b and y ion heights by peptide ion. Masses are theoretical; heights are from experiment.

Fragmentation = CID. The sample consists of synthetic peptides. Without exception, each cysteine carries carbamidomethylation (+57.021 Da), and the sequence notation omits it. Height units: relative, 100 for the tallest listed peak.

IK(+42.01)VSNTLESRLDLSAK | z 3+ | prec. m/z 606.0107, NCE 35
267.150 ... 1 <y5++> / 284.197 ... 11 <b2> /
383.265 ... 4 <b3> / 418.266 ... 5 <y4> /
445.259 ... 3 <y8++> / 673.867 ... 2 <y12++> /
699.883 ... 5 <b12++> / 717.383 ... 29 <y13++> /
766.918 ... 100 <y14++> / 851.970 ... 10 <y15++>

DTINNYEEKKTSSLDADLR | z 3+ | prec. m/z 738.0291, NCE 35
217.082 ... 3 <b2> / 288.203 ... 76 <y2> /
330.166 ... 2 <b3> / 403.230 ... 4 <y3> /
444.209 ... 8 <b4> / 474.267 ... 15 <y4> /
489.249 ... 2 <y9++> / 553.296 ... 2 <y10++> /
554.251 ... 1 <b9++> / 558.252 ... 2 <b5> /
589.294 ... 58 <y5> / 617.344 ... 2 <y11++> /
618.299 ... 11 <b10++> / 668.823 ... 25 <b11++> /
681.865 ... 8 <y12++> / 702.378 ... 33 <y6> /
712.339 ... 17 <b12++> / 721.315 ... 11 <b6> /
746.386 ... 3 <y13++> / 755.855 ... 3 <b13++> /
789.410 ... 47 <y7> / 812.397 ... 18 <b14++> /
827.918 ... 1 <y14++> / 850.358 ... 1 <b7> /
869.910 ... 23 <b15++> / 876.442 ... 59 <y8> /
884.939 ... 54 <y15++> / 905.429 ... 9 <b16++> /
941.961 ... 100 <y16++> / 962.942 ... 60 <b17++> /
977.490 ... 19 <y9> / 979.400 ... 3 <b8> /
998.503 ... 21 <y17++> / 1019.484 ... 5 <b18++> /
1235.590 ... 3 <b10> / 1336.638 ... 3 <b11> /
1423.670 ... 1 <b12>

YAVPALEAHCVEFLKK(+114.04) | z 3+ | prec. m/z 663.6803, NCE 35
235.108 ... 7 <b2> / 261.156 ... 1 <y1> /
334.176 ... 5 <b3> / 556.763 ... 1 <b10++> /
587.805 ... 4 <y8++> / 606.298 ... 2 <b11++> /
623.324 ... 1 <y9++> / 649.403 ... 2 <y4> /
687.845 ... 1 <y10++> / 744.393 ... 1 <b7> /
778.446 ... 1 <y5> / 779.906 ... 1 <y12++> /
800.895 ... 2 <b14++> / 828.432 ... 100 <y13++> /
877.967 ... 14 <y14++> / 913.485 ... 1 <y15++>

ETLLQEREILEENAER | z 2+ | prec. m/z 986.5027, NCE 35
375.199 ... 3 <y3> / 457.266 ... 4 <b4> /
487.251 ... 2 <y8++> / 489.242 ... 24 <y4> /
585.324 ... 5 <b5> / 613.343 ... 2 <b10++> /
618.284 ... 28 <y5> / 629.823 ... 30 <y10++> /
694.344 ... 5 <y11++> / 714.367 ... 11 <b6> /
747.327 ... 14 <y6> / 758.374 ... 3 <y12++> /
799.407 ... 1 <b13++> / 814.916 ... 5 <y13++> /
834.926 ... 4 <b14++> / 860.411 ... 20 <y7> /
870.468 ... 12 <b7> / 871.458 ... 7 <y14++> /
921.981 ... 100 <y15++> / 973.495 ... 18 <y8> /
999.511 ... 7 <b8> / 1102.537 ... 20 <y9> /
1112.595 ... 11 <b9> / 1225.679 ... 17 <b10> /
1258.639 ... 4 <y10> / 1354.721 ... 41 <b11> /
1483.764 ... 27 <b12> / 1597.807 ... 4 <b13> /
1668.844 ... 6 <b14> / 1797.886 ... 26 <b15>

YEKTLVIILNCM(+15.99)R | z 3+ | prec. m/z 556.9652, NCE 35
175.119 ... 2 <y1> / 293.113 ... 2 <b2> /
298.618 ... 5 <y4++> / 322.154 ... 6 <y2> /
355.160 ... 22 <y5++> / 367.708 ... 1 <b6++> /
411.702 ... 27 <y6++> / 421.208 ... 6 <b3> /
424.250 ... 25 <b7++> / 468.244 ... 11 <y7++> /
480.792 ... 94 <b8++> / 482.185 ... 24 <y3> /
517.778 ... 2 <y8++> / 522.256 ... 4 <b4> /
537.334 ... 55 <b9++> / 594.355 ... 19 <b10++> /
596.228 ... 100 <y4> / 635.340 ... 4 <b5> /
674.371 ... 8 <b11++> / 688.891 ... 2 <y11++> /
709.312 ... 52 <y5> / 734.408 ... 18 <b6> /
747.888 ... 7 <b12++> / 753.413 ... 1 <y12++> /
822.396 ... 13 <y6> / 847.492 ... 40 <b7> /
935.480 ... 1 <y7> / 960.576 ... 31 <b8> /
1073.661 ... 2 <b9>

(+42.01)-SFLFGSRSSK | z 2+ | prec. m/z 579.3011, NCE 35
234.145 ... 3 <y2> / 277.118 ... 24 <b2> /
321.177 ... 4 <y3> / 384.704 ... 14 <y7++> /
390.202 ... 38 <b3> / 441.246 ... 23 <y8++> /
477.278 ... 4 <y4> / 506.248 ... 2 <b9++> /
514.780 ... 23 <y9++> / 537.271 ... 5 <b4> /
564.310 ... 13 <y5> / 594.292 ... 1 <b5> /
621.331 ... 85 <y6> / 768.400 ... 100 <y7> /
837.425 ... 7 <b7> / 881.484 ... 12 <y8> /
924.457 ... 4 <b8> / 1011.489 ... 9 <b9>